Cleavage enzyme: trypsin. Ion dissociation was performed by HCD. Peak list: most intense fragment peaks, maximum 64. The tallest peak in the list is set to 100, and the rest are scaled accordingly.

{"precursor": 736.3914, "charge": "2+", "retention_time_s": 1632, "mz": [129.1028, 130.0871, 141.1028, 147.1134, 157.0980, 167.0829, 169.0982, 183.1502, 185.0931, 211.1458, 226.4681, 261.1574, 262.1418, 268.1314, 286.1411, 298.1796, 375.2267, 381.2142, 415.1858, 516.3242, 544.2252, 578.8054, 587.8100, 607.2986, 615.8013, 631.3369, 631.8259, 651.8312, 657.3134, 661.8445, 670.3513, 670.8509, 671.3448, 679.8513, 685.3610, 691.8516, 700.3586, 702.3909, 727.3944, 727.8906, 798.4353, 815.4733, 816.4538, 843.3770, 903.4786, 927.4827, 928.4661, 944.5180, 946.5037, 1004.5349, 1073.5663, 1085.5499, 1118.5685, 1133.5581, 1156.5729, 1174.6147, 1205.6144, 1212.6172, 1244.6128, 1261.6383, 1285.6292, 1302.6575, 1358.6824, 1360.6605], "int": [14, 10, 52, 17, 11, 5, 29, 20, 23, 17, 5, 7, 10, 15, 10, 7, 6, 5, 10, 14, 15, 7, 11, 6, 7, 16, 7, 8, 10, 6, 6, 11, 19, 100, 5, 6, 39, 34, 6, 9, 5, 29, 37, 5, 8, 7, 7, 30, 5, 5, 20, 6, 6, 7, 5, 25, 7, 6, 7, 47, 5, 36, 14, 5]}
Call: IPSTEEIADRVNK
Certainty: 0.99
Close rivals: none close
Modifications: none
Elemental formula: C62H106N18O23
Theoretical neutral mass: 1470.7678 Da
Intensity explained: 63%
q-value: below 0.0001
Observed mass: 1470.768 Da
Order taken from the database: A8-D9, R10-V11
Peak labels:
y(1)	147.1134
y(2)	261.1574
y(4)	516.3242
y(6)	702.3909
y(7)	815.4733
y(8)	944.5180
y(9)	1073.5663
y(10)	1174.6147
y(10)++	587.8100
y(11)	1261.6383
y(12)	1358.6824
y(12)++	679.8513
b(2)	211.1458
b(3)	298.1796
b(6)	657.3134
y(1)-H2O	129.1028
y(1)-NH3	130.0871
y(6)-NH3	685.3610
y(7)-NH3	798.4353
y(8)-NH3	927.4827
y(10)-H2O++	578.8054
y(11)-NH3	1244.6128
y(12)-H2O++	670.8509
y(12)-NH3++	671.3448
b(4)-H2O	381.2142
a(2)	183.1502
parent-H2O++	727.3944
parent-NH3++	727.8906
PS-CO internal	157.0980
PS-H2O internal	167.0829
PS internal	185.0931
PST-H2O internal	268.1314
PST internal	286.1411
PSTE internal	415.1858
PSTEE internal	544.2252